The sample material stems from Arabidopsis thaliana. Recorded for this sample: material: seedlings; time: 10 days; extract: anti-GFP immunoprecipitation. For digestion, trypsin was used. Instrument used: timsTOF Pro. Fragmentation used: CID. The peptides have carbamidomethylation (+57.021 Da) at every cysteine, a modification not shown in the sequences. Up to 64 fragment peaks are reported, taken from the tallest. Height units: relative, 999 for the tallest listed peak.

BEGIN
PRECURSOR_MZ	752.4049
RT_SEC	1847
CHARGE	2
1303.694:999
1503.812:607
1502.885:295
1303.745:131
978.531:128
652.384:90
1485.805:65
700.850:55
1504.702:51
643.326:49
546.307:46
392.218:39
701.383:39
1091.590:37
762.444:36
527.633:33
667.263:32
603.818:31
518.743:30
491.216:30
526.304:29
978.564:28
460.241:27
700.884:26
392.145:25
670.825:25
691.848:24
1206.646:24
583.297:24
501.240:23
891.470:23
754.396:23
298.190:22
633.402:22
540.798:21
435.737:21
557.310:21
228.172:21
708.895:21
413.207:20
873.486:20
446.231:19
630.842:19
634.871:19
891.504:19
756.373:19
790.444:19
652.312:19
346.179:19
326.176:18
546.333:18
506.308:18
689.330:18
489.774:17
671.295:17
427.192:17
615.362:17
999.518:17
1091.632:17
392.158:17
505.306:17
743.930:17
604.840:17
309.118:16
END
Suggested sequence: SLPDISEEKIGTSK - confident
Modified residues: none | Theoretical neutral mass: 1502.7828 Da | Mass error: +8.3 ppm | Explained intensity: 59% | Bonds covered: 10 of 13 | Observed mass: 1502.795 Da
Peak annotations: y_4 at 392.218, y_5 at 505.306, y_6 at 633.402, y_7 at 762.444, y_8 at 891.470, y_9 at 978.531, y_9^2 at 489.774, y_10 at 1091.590, y_10^2 at 546.307, y_11 at 1206.646, y_11^2 at 603.818, y_12 at 1303.694, y_13^2 at 708.895, b_4 at 413.207, b_9 at 999.518, y_8-H2O at 873.486, y_12-H2O^2 at 643.326, b_13-NH3^2 at 670.825, precursor at 1503.812, int(LPD) at 326.176, int(PDISEE) at 671.295